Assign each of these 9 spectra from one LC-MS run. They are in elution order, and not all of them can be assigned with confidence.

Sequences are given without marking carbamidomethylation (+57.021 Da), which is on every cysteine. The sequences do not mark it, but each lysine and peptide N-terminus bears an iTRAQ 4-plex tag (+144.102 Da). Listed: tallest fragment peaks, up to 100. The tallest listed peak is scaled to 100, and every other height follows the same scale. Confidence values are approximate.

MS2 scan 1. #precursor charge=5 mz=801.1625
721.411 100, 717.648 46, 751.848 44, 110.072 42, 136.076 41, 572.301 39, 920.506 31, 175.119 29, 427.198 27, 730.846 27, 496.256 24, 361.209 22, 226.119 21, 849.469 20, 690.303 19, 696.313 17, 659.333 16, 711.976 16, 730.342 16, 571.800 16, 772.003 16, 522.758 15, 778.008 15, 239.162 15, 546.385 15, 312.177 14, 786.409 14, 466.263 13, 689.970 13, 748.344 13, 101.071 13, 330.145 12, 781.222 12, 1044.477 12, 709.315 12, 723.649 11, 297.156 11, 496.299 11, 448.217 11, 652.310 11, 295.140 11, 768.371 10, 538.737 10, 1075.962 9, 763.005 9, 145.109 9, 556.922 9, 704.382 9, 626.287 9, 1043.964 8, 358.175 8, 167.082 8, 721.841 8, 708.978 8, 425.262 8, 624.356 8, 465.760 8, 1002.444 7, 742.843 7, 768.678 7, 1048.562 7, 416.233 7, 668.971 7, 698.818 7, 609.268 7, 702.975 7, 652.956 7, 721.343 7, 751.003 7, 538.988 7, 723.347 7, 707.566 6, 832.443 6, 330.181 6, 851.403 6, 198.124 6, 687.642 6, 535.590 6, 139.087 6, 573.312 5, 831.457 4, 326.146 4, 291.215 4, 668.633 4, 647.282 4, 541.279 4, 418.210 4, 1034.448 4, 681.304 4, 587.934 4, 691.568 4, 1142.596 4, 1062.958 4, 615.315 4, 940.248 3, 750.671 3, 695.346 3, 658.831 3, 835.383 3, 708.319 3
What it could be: {"SSEPVREDSSGM[Oxidation]HHENQTYPPYS[Phospho]PQAQPQAIHR via the M+1 peak": "likely", "SSEPVREDSSGM[Oxidation]HHENQTYPPY[Phospho]SPQAQPQAIHR via the M+1 peak": "long shot", "SSEPVREDSSGM[Oxidation]HHENQTY[Phospho]PPYSPQAQPQAIHR via the M+1 peak": "long shot", "SSEPVREDSSGM[Oxidation]HHENQT[Phospho]YPPYSPQAQPQAIHR via the M+1 peak": "long shot"}
These differ only in where the modification sits.
Organism: Mus musculus
Marked peaks for the first candidate:
m/z 101.071: Imm-Q
m/z 110.072: Imm-H
m/z 136.076: Imm-Y
m/z 145.109: cleaved tag
m/z 175.119: y1
m/z 297.156: PQA internal
m/z 312.177: y2
m/z 358.175: YPP internal
m/z 361.209: y6++
m/z 425.262: y3
m/z 448.217: b3
m/z 496.299: y4
m/z 522.758: b8++
m/z 573.312: y10++
m/z 609.268: b15+++
m/z 624.356: y5
m/z 647.282: b16+++
m/z 689.970: b17+++
m/z 690.303: b17+++ M+1
m/z 704.382: y6-NH3
m/z 721.411: y6
m/z 723.649: b18+++
m/z 778.008: b19+++
m/z 786.409: y14-H3PO4++
m/z 832.443: y7-NH3
m/z 849.469: y7
m/z 920.506: y8
m/z 1034.448: b17++
m/z 1048.562: y9
m/z 1075.962: b18-H2O++

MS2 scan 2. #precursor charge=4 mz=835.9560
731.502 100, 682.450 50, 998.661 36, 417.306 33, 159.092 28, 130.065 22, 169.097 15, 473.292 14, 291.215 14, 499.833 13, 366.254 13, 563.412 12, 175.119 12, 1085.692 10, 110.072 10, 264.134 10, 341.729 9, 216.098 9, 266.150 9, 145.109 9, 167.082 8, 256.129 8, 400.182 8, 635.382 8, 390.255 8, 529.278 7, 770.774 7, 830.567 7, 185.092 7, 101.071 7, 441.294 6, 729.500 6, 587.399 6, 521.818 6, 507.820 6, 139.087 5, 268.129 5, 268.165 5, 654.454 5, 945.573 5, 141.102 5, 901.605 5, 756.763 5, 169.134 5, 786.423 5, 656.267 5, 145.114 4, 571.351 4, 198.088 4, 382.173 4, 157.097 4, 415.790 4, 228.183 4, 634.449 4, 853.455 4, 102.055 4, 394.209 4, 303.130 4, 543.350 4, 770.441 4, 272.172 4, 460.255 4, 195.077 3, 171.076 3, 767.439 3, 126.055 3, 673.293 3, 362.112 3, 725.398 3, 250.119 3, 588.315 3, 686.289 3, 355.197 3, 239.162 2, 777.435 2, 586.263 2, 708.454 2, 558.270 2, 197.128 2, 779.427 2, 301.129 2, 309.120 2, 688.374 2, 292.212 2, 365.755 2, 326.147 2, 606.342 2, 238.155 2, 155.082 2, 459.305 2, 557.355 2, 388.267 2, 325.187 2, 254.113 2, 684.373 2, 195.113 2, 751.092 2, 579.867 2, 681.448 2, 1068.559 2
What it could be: {"KPPAPPS[Phospho]PVQSQSPSTNWSPAVPAKK via the M+1 peak": "very likely", "KPPAPPS[Phospho]PVQSQSPSTN[Deamidated]WSPAVPAKK": "long shot"}
Either deamidation, or the instrument picked a heavier isotope.
Molecular formula: C137[13C]12H240N37[15N]4O43P | Explained intensity: 72% | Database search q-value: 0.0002 | Organism: Mus musculus
Marked peaks for the first candidate:
m/z 101.071: Imm-Q
m/z 141.102: PA-CO internal
m/z 145.109: cleaved tag
m/z 157.097: SP-CO internal
m/z 159.092: Imm-W
m/z 167.082: SP-H2O internal
m/z 169.097: PA internal
m/z 169.134: PV-CO internal
m/z 185.092: SP internal
m/z 195.113: PP internal
m/z 197.128: PV internal
m/z 198.088: QS-H2O internal
m/z 216.098: QS internal
m/z 256.129: SPA internal
m/z 266.150: PPA internal
m/z 268.165: PAV internal
m/z 291.215: y1
m/z 301.129: NW internal
m/z 303.130: SQS internal
m/z 325.187: PVQ internal
m/z 341.729: b4++
m/z 355.197: SPAV internal
m/z 362.112: PPS[Phospho] internal
m/z 366.254: y4++
m/z 390.255: b5++
m/z 400.182: SQSP internal
m/z 415.790: y5++
m/z 417.306: b1
m/z 441.294: PAK internal
m/z 460.255: PPAPP internal
m/z 473.292: b7-H3PO4++
m/z 499.833: y7++
m/z 521.818: b8-H3PO4++
m/z 543.350: y8++
m/z 563.412: y2
m/z 571.351: b9-H3PO4++
m/z 586.263: PSTNW internal
m/z 634.449: y3
m/z 635.382: b10-H3PO4++
m/z 654.454: a4
m/z 673.293: PSTNWS internal
m/z 682.450: b4
m/z 684.373: b10++
m/z 686.289: PPS[Phospho]PVQ internal
m/z 708.454: PAVPAK internal
m/z 731.502: y4
m/z 830.567: y5
m/z 901.605: y6
m/z 945.573: b7-H3PO4
m/z 998.661: y7
m/z 1085.692: y8

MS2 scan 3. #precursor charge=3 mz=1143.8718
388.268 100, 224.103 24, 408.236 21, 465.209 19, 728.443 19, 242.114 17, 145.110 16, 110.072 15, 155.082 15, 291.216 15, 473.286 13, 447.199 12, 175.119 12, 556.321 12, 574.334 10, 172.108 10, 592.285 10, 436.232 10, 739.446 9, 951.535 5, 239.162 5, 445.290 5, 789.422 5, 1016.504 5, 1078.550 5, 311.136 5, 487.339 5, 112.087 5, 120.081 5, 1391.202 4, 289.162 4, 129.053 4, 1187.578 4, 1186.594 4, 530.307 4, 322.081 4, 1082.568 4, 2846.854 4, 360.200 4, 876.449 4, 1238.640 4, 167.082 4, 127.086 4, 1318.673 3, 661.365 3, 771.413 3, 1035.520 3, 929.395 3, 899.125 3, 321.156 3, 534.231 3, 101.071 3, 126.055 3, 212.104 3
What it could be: {"TNLTSQSSATSLPGSPGSPGSPGS[Phospho]PGS[Phospho]PGSVPK via the M+1 peak": "long shot", "TNLTSQSSATSLPGS[Phospho]PGSPGSPGSPGS[Phospho]PGSVPK via the M+1 peak": "long shot", "TNLTSQSSATSLPGSPGSPGS[Phospho]PGSPGS[Phospho]PGSVPK via the M+1 peak": "long shot", "TNLTSQSSATSLPGSPGS[Phospho]PGSPGSPGS[Phospho]PGSVPK via the M+1 peak": "long shot"}
These differ only in where the modification sits.
Marked peaks for the first candidate:
m/z 101.071: Imm-Q
m/z 127.086: PG-CO internal
m/z 145.110: cleaved tag
m/z 155.082: PG internal
m/z 224.103: PGS-H2O internal
m/z 242.114: PGS internal
m/z 291.216: y1
m/z 322.081: PGS[Phospho] internal
m/z 360.200: b2
m/z 388.268: y2
m/z 445.290: a3
m/z 473.286: b3
m/z 487.339: y3
m/z 556.321: b4-H2O
m/z 574.334: b4
m/z 661.365: b5
m/z 728.443: y6
m/z 771.413: b6-H2O
m/z 789.422: b6
m/z 876.449: b7
m/z 951.535: y9-H3PO4
m/z 1016.504: b9-H2O
m/z 1318.673: b12-NH3

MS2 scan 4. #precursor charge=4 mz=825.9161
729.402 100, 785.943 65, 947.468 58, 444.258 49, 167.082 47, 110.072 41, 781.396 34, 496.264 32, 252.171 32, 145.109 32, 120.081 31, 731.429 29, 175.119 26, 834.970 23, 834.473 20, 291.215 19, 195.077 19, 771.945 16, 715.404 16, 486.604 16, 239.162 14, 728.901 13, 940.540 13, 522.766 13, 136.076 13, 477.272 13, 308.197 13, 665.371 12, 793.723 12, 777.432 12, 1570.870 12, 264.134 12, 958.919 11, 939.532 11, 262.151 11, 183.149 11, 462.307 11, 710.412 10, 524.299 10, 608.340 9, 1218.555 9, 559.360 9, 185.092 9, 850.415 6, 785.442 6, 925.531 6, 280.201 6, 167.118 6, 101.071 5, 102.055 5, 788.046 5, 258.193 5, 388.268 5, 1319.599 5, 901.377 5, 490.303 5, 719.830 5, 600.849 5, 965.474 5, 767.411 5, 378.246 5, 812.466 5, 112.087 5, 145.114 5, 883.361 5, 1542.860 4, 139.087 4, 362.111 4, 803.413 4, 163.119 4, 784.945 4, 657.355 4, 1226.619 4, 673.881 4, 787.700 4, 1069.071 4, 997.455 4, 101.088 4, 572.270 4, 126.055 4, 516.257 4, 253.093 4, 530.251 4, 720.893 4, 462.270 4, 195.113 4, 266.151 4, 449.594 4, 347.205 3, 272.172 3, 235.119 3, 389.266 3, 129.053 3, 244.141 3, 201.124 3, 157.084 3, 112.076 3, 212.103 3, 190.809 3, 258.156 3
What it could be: {"AKQDLRAEEQLPPLLS[Phospho]PPS[Phospho]PSTPHSR via the M+1 peak": "near certain"}
Molecular formula: C132[13C]6H229N39[15N]2O48P2 | Explained intensity: 56% | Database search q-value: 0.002
Marked peaks:
m/z 101.071: Imm-Q
m/z 102.055: Imm-E
m/z 110.072: Imm-H
m/z 112.087: Imm-R-NH3
m/z 145.109: cleaved tag
m/z 167.082: PS-H2O internal
m/z 167.118: PP-CO internal
m/z 175.119: y1
m/z 185.092: PS internal
m/z 195.113: PP internal
m/z 235.119: PH internal
m/z 244.141: y2-H2O
m/z 262.151: y2
m/z 308.197: LPP internal
m/z 362.111: S[Phospho]PP internal
m/z 486.604: b10+++
m/z 496.264: y4
m/z 522.766: y10-H3PO4++
m/z 524.299: b11+++
m/z 600.849: b8++
m/z 665.371: b9++
m/z 720.893: b10-NH3++
m/z 729.402: b10++
m/z 731.429: b4
m/z 777.432: b11-NH3++
m/z 781.396: y7
m/z 785.943: b11++
m/z 834.473: b12++
m/z 834.970: b12++ M+1
m/z 850.415: y8-H3PO4
m/z 939.532: b14++
m/z 947.468: y9-H3PO4
m/z 1570.870: b11

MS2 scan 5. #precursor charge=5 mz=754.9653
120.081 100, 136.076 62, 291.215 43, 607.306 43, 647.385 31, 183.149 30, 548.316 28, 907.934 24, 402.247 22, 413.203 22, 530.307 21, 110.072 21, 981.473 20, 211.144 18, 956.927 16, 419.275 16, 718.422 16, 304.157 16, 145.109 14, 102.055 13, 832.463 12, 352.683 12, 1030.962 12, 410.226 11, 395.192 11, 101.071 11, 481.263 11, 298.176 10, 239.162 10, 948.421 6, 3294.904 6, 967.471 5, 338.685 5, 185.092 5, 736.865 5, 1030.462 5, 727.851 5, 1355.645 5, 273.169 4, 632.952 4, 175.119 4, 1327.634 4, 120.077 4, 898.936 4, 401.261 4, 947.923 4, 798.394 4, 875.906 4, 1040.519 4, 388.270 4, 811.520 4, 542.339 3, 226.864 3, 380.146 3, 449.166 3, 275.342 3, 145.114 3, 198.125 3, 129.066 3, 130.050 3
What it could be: {"QHAGS[Phospho]PPTDMRPAPTSGFPISDYTTTNAVEQK via the M+1 peak": "very likely"}
Molecular formula: C154[13C]6H250N43[15N]2O56PS | Explained intensity: 86% | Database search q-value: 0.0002 | Organism: Mus musculus
Marked peaks:
m/z 101.071: Imm-Q
m/z 102.055: Imm-E
m/z 110.072: Imm-H
m/z 120.081: Imm-F
m/z 129.066: AG internal
m/z 136.076: Imm-Y
m/z 145.109: cleaved tag
m/z 183.149: PI-CO internal
m/z 211.144: PI internal
m/z 273.169: b1
m/z 291.215: y1
m/z 298.176: PIS internal
m/z 304.157: b5-H3PO4++
m/z 352.683: b6-H3PO4++
m/z 380.146: DYT internal
m/z 401.261: y2-H2O
m/z 402.247: y2-NH3
m/z 410.226: b2
m/z 413.203: PISD internal
m/z 419.275: y2
m/z 481.263: b3
m/z 530.307: y3-H2O
m/z 548.316: y3
m/z 607.306: b5-H3PO4
m/z 647.385: y4
m/z 718.422: y5
m/z 736.865: b13-H3PO4++
m/z 832.463: y6
m/z 907.934: b17-H3PO4++
m/z 947.923: b17-H2O++
m/z 948.421: b17-NH3++
m/z 956.927: b17++
m/z 981.473: b18-H3PO4++
m/z 1030.462: b18++
m/z 1030.962: b18++ M+1

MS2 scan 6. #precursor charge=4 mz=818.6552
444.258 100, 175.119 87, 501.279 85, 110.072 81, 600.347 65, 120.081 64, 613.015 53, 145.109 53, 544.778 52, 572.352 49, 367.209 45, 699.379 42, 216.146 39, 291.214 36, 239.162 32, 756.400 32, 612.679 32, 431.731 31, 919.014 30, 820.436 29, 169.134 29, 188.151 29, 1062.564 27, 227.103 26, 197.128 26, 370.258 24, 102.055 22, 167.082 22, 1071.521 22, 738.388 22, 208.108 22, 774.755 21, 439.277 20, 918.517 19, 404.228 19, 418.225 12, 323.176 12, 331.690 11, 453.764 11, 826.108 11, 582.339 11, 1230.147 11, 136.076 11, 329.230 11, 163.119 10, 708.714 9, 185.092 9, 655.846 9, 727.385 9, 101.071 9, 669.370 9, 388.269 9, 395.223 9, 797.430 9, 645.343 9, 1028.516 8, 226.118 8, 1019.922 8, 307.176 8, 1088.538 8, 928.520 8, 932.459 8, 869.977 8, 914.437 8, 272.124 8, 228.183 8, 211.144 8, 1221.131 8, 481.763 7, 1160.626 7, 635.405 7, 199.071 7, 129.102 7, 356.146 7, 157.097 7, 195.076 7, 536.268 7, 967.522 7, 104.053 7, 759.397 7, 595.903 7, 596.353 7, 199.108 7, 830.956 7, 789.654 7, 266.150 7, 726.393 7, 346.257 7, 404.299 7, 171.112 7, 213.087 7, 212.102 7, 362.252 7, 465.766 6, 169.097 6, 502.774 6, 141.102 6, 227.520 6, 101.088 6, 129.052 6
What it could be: {"ALN[Deamidated]GVS[Phospho]SPVSSNPKS[Phospho]PVLPEEAPFSRR": "very likely"}
Molecular formula: C131[13C]6H225N37[15N]2O49P2 | Precursor error: -0.4 ppm | Explained intensity: 61% | Organism: Mus musculus
Marked peaks:
m/z 102.055: Imm-E
m/z 120.081: Imm-F
m/z 129.102: GV-CO internal
m/z 141.102: AP-CO internal
m/z 145.109: cleaved tag
m/z 157.097: GV internal
m/z 167.082: SP-H2O internal
m/z 169.097: AP internal
m/z 169.134: PV-CO internal
m/z 175.119: y1
m/z 185.092: SP internal
m/z 188.151: a1
m/z 197.128: PV internal
m/z 199.108: PE-CO internal
m/z 211.144: LP internal
m/z 212.102: NP internal
m/z 216.146: b1
m/z 227.103: PE internal
m/z 272.124: N[Deamidated]GV internal
m/z 323.176: y5-NH3++
m/z 329.230: b2
m/z 331.690: y5++
m/z 356.146: PEE internal
m/z 367.209: y6++
m/z 370.258: PK internal
m/z 431.731: y7++
m/z 444.258: b3
m/z 501.279: b4
m/z 536.268: y9-NH3++
m/z 544.778: y9++
m/z 572.352: a5
m/z 582.339: b5-H2O
m/z 600.347: b5
m/z 645.343: y15+++
m/z 669.370: b6-H3PO4
m/z 699.379: y12++
m/z 756.400: b7-H3PO4
m/z 918.517: y15-H3PO4++
m/z 919.014: y15-H3PO4++ M+1
m/z 1062.564: y18-H3PO4++
m/z 1071.521: y9-NH3
m/z 1160.626: y20-H3PO4++

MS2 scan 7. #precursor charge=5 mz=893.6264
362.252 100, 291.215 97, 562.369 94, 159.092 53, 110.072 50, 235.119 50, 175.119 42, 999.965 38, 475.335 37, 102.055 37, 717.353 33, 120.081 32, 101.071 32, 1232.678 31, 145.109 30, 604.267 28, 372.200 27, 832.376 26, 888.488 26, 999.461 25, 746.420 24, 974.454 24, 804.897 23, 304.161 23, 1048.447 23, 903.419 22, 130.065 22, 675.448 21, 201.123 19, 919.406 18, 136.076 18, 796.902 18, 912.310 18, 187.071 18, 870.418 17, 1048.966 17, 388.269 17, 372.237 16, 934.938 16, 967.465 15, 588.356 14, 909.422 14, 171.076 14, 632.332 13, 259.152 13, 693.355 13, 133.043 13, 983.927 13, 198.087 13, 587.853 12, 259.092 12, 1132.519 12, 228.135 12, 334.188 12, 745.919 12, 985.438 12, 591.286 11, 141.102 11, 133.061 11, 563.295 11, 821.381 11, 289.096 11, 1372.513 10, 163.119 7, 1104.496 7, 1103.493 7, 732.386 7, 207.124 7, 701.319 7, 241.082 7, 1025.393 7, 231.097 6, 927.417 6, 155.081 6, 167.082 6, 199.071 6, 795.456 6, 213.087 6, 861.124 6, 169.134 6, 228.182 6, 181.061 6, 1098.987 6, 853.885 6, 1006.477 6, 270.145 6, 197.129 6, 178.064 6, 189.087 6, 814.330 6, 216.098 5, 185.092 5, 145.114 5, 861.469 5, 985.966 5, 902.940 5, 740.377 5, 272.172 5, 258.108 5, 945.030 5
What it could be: {"NIM[Oxidation]TQQKDS[Phospho]FEMEEVQSTEGEAPHVPATCQLSLAK via the M+2 peak": "toss-up", "NIM[Oxidation]T[Phospho]QQKDSFEMEEVQSTEGEAPHVPATCQLSLAK via the M+2 peak": "long shot"}
These differ only in where the modification sits.
Organism: Mus musculus
Marked peaks for the first candidate:
m/z 101.071: Imm-Q
m/z 102.055: Imm-E
m/z 110.072: Imm-H
m/z 120.081: Imm-F
m/z 133.043: Imm-C(cam)
m/z 145.109: cleaved tag
m/z 258.108: GEA internal
m/z 259.152: b1
m/z 270.145: PAT internal
m/z 291.215: y1
m/z 334.188: PHV internal
m/z 362.252: y2
m/z 372.237: b2
m/z 475.335: y3
m/z 562.369: y4
m/z 632.332: b8++
m/z 675.448: y5
m/z 740.377: b10-H3PO4++
m/z 804.897: b11-H3PO4++
m/z 853.885: b11++
m/z 870.418: b12-H3PO4++
m/z 919.406: b12++
m/z 934.938: b13-H3PO4++
m/z 983.927: b13++
m/z 999.461: b14-H3PO4++
m/z 999.965: b14-H3PO4++ M+1
m/z 1048.447: b14++
m/z 1232.678: y10

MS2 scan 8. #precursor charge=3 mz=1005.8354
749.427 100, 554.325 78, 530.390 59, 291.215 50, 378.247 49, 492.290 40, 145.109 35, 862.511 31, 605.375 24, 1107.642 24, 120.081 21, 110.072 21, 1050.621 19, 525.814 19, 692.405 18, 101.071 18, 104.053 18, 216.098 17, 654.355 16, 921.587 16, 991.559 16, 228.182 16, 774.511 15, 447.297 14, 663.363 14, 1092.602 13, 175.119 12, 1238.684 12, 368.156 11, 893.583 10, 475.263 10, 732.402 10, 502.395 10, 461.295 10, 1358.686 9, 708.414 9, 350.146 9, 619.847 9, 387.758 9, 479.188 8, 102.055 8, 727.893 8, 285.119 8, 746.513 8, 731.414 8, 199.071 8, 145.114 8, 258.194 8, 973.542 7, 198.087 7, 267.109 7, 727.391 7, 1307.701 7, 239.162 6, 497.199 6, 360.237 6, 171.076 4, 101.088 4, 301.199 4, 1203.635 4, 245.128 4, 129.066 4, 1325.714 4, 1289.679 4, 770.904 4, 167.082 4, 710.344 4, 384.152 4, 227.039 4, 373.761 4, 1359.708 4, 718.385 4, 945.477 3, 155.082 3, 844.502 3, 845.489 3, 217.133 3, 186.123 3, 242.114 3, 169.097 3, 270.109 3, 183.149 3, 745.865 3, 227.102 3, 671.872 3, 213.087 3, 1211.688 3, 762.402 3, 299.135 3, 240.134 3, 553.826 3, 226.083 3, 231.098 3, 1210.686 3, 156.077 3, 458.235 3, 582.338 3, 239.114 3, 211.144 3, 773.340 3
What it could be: {"LKPFFEGMSQSSS[Phospho]QTEIGSLNSK via the M+1 peak": "toss-up", "LKPFFEGMSQSS[Phospho]SQTEIGSLNSK via the M+1 peak": "long shot", "LKPFFEGMSQS[Phospho]SSQTEIGSLNSK via the M+1 peak": "long shot"}
These differ only in where the modification sits.
Organism: Mus musculus
Marked peaks for the first candidate:
m/z 101.071: Imm-Q
m/z 102.055: Imm-E
m/z 104.053: Imm-M
m/z 120.081: Imm-F
m/z 145.109: cleaved tag
m/z 198.087: SQ-H2O internal
m/z 213.087: TE-H2O internal
m/z 216.098: SQ internal
m/z 217.133: PF-CO internal
m/z 231.098: TE internal
m/z 245.128: PF internal
m/z 258.194: b1
m/z 291.215: y1
m/z 360.237: y2-H2O
m/z 378.247: y2
m/z 387.758: b4++
m/z 461.295: b5++
m/z 475.263: y3-NH3
m/z 492.290: y3
m/z 502.395: a2
m/z 525.814: b6++
m/z 530.390: b2
m/z 554.325: b7++
m/z 605.375: y4
m/z 619.847: b8++
m/z 654.355: b9-H2O++
m/z 663.363: b9++
m/z 692.405: y5
m/z 718.385: b10-H2O++
m/z 727.391: b10++
m/z 727.893: b10++ M+1
m/z 731.414: y6-H2O
m/z 732.402: y6-NH3
m/z 746.513: a4
m/z 749.427: y6
m/z 770.904: b11++
m/z 774.511: b4
m/z 844.502: y7-H2O
m/z 845.489: y7-NH3
m/z 862.511: y7
m/z 893.583: a5
m/z 921.587: b5
m/z 973.542: y8-H2O
m/z 991.559: y8
m/z 1050.621: b6
m/z 1092.602: y9
m/z 1107.642: b7
m/z 1203.635: y10-NH3
m/z 1210.686: a8
m/z 1211.688: a8 M+1
m/z 1238.684: b8
m/z 1289.679: y11-H3PO4
m/z 1307.701: b9-H2O
m/z 1325.714: b9

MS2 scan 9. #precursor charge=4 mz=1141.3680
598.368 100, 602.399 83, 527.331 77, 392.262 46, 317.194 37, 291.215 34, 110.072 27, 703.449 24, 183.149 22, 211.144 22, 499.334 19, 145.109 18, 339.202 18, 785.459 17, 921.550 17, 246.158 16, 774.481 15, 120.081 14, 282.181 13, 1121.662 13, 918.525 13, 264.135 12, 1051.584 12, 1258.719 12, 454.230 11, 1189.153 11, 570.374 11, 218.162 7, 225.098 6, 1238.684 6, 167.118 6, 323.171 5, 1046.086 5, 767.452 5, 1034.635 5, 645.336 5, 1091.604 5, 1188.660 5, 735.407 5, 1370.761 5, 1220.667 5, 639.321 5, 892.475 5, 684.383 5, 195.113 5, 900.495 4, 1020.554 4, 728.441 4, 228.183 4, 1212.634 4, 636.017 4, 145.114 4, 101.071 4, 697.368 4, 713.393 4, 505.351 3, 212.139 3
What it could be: {"TAPLAPLQN[Deamidated]GPS[Phospho]LASKPSSPPPPQQFVVQHSLFATPITK": "likely", "TAPLAPLQNGPSLASKPSS[Phospho]PPPPQQFVVQHSLFATPITK via the M+1 peak": "long shot"}
Organism: Mus musculus
Marked peaks for the first candidate:
m/z 101.071: Imm-Q
m/z 110.072: Imm-H
m/z 120.081: Imm-F
m/z 145.109: cleaved tag
m/z 167.118: PP-CO internal
m/z 183.149: PL-CO internal
m/z 195.113: PP internal
m/z 211.144: PL internal
m/z 218.162: a1
m/z 225.098: HS internal
m/z 246.158: b1
m/z 282.181: APL internal
m/z 291.215: y1
m/z 317.194: b2
m/z 323.171: PPQ internal
m/z 339.202: PLQ internal
m/z 392.262: y2
m/z 454.230: PLQN[Deamidated] internal
m/z 499.334: a4
m/z 505.351: y3
m/z 527.331: b4
m/z 570.374: a5
m/z 598.368: b5
m/z 602.399: y4
m/z 645.336: PPPPQQ internal
m/z 697.368: PPQQFV internal
m/z 703.449: y5
m/z 774.481: y6
m/z 921.550: y7
m/z 1034.635: y8
m/z 1051.584: b9
m/z 1091.604: y18++
m/z 1121.662: y9
m/z 1188.660: y20++
m/z 1189.153: y20++ M+1
m/z 1258.719: y10

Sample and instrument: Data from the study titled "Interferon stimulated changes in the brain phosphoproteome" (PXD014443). The sample comes from Mus musculus. Proteins were cut into peptides with trypsin. The instrument used was Q Exactive.